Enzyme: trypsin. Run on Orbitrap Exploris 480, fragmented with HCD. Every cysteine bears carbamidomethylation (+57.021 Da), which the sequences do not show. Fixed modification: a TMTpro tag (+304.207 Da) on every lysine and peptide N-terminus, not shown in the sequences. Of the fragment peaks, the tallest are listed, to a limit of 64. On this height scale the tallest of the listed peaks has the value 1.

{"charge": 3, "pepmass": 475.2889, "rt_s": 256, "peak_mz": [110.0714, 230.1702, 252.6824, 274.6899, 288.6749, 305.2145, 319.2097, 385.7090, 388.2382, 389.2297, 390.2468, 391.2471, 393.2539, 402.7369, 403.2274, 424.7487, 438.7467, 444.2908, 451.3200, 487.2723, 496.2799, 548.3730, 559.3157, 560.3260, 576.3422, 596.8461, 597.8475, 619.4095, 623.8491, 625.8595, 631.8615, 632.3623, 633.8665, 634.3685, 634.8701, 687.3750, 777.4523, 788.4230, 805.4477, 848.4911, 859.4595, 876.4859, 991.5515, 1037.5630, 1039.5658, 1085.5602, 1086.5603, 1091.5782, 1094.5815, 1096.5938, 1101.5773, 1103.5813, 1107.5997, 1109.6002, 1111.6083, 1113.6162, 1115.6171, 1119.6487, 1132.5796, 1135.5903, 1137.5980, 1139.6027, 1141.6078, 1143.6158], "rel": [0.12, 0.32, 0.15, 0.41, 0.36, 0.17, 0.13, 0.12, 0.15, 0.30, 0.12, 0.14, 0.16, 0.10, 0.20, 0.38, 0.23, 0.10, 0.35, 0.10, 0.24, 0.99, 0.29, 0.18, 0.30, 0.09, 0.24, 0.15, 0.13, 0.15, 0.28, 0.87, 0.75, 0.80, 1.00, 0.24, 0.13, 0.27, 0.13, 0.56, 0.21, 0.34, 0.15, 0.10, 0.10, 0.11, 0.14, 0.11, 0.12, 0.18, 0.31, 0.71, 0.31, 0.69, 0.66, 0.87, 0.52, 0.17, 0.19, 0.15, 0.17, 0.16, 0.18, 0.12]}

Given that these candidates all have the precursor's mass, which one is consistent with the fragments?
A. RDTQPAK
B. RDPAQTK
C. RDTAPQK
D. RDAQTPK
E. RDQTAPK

Chosen: E (RDQTAPK).

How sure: 90%
Fragment assignments: y2 at 548.3730, a5 at 848.4911, y2²⁺ at 274.6899, b2²⁺ at 288.6749, y1 at 451.3200, b5 at 876.4859, b2 at 576.3422, b2-NH3 at 559.3157, b4-NH3 at 788.4230, b3-NH3 at 687.3750, b5²⁺ at 438.7467, b5-NH3 at 859.4595, b4²⁺ at 403.2274, whole tag at 305.2145, y3 at 619.4095, a4 at 777.4523, b4 at 805.4477, b6²⁺ at 487.2723